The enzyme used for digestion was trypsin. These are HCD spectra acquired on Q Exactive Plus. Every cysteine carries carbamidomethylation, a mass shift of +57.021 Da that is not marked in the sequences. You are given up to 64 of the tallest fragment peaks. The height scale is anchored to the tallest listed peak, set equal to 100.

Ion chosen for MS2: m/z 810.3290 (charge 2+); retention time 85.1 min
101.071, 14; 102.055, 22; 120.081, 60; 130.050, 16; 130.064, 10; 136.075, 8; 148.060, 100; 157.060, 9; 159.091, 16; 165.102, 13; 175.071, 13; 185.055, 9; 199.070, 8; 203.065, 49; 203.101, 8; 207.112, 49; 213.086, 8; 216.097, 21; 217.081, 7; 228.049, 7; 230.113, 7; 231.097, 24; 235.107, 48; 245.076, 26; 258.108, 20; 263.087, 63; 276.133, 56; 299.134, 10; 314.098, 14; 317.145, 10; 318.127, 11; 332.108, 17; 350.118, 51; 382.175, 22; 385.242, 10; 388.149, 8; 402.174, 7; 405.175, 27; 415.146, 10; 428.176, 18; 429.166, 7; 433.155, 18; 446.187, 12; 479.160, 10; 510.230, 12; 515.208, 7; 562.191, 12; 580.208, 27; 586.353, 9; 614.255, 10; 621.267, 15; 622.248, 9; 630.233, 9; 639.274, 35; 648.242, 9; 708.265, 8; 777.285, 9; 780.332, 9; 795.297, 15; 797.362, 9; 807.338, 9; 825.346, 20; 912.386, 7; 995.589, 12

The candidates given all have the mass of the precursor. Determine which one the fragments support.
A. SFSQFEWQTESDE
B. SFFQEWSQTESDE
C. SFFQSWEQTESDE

B; SFFQEWSQTESDE.

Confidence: very strong
Annotation: Q immonium (101.071), E immonium (102.055), F immonium (120.081), y1-H2O (130.050), y1 (148.060), W immonium (159.091), internal SD-CO (175.071), internal SD-H2O (185.055), internal ES-H2O (199.070), internal SD (203.065), internal TE-CO (203.101), a2 (207.112), internal TE-H2O (213.086), internal SQ (216.097), internal ES (217.081), internal QT (230.113), internal TE (231.097), b2 (235.107), y2-H2O (245.076), internal QE (258.108), y2 (263.087), internal FQ (276.133), internal SQT-H2O (299.134), internal SQT (317.145), internal TES (318.127), y3-H2O (332.108), y3 (350.118), b3 (382.175), internal WSQ (402.174), internal FQE (405.175), internal TESD (433.155), internal SQTE (446.187), y4 (479.160), b4 (510.230), y5 (580.208), b5-H2O (621.267), b5-NH3 (622.248), b5 (639.274), y6 (708.265), y7-H2O (777.285), y7 (795.297), a6 (797.362), b6-H2O (807.338), b6 (825.346), b7 (912.386)